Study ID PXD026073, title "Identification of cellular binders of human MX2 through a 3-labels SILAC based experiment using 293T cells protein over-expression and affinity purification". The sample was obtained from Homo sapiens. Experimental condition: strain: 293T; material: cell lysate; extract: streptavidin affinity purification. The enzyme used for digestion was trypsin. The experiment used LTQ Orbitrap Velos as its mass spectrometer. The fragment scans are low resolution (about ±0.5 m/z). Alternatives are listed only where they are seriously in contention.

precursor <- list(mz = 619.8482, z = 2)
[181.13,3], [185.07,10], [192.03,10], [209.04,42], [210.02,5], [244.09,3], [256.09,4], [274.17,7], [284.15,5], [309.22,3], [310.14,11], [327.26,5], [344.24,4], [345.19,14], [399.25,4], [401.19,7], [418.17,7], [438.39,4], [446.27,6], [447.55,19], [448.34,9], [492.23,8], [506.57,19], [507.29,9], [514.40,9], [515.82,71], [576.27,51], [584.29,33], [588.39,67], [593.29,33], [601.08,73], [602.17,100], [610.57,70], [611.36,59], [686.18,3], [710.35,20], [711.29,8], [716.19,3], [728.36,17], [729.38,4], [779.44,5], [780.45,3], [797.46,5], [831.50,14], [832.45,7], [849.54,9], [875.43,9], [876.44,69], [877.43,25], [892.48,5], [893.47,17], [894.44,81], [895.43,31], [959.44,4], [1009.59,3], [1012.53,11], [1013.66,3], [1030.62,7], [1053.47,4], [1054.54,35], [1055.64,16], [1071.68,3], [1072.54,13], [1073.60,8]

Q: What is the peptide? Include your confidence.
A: AHK[Label:13C(6)15N(2)]PWPYR[Label:13C(6)15N(4)]R[Label:13C(6)15N(4)]
Reliability: 0.99
Next best: nothing close

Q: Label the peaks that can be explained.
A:
181.13 → a2
185.07 → y1
192.03 → b2-NH3
209.04 → b2
327.26 → b3-H2O
345.19 → b3
399.25 → y5++
514.40 → y3
515.82 → y7++
584.29 → y8++
610.57 → precursor-H2O++
779.44 → y5-H2O
797.46 → y5
894.44 → y6
895.43 → y6 iso1
1012.53 → y7-H2O
1013.66 → y7-H2O iso1
1030.62 → y7
1054.54 → b8
1055.64 → b8 iso1

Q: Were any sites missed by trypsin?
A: None.

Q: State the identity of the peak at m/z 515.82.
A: The signal at m/z 515.82 is annotated y7++: the last 7 residues (KPWPYRR), charge 2+.